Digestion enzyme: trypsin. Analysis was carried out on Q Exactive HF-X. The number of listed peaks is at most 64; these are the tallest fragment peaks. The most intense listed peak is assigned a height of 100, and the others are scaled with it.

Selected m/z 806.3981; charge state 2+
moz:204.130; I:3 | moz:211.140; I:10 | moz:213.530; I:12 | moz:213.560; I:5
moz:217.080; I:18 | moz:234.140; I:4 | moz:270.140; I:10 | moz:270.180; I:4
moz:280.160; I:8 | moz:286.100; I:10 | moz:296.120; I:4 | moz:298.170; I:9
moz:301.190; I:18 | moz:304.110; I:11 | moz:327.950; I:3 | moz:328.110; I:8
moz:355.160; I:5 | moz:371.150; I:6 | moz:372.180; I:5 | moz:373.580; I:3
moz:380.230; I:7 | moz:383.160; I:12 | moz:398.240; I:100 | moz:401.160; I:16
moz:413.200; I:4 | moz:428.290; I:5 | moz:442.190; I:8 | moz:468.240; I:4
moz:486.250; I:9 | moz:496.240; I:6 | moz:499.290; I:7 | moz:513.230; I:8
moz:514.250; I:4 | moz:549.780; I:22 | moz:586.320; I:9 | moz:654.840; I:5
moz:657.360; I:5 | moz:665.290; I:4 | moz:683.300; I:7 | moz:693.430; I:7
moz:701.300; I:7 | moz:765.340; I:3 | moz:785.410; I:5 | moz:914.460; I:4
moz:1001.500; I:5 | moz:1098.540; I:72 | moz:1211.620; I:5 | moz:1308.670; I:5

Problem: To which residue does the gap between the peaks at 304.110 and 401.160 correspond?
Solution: Difference 97.050, in line with proline (P) (residue mass 97.053).

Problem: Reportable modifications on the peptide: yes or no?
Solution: The answer is no.

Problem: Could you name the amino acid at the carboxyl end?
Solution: Lysine, written K.

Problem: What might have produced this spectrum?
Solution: TDSPLPSEQASTPPGK, 99%

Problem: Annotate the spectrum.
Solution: {"217.08": "b2", "286.10": "b3-H2O", "301.19": "y3", "304.11": "b3", "380.23": "y4-H2O", "383.16": "b4-H2O", "398.24": "y4", "401.16": "b4", "413.20": "int. DSPL", "442.19": "int. PSEQ", "496.24": "b5-H2O", "499.29": "y5", "513.23": "int. PSEQA", "514.25": "b5", "549.78": "y11²⁺", "586.32": "y6", "654.84": "y13²⁺", "657.36": "y7", "785.41": "y8", "914.46": "y9", "1001.50": "y10", "1098.54": "y11", "1211.62": "y12", "1308.67": "y13"}

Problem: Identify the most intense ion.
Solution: You are looking at y4 at m/z 398.240, which corresponds to the last 4 residues (PPGK), charge 1+.

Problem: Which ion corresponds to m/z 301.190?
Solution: You are looking at y3 at m/z 301.190, which corresponds to the last 3 residues (PGK), charge 1+.

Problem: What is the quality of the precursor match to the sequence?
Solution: Expected m/z 806.3967; deviation +1.8 ppm.

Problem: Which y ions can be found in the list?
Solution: y3, y4, y5, y6, y7, y8, y9, y10, y11, y12 and y13.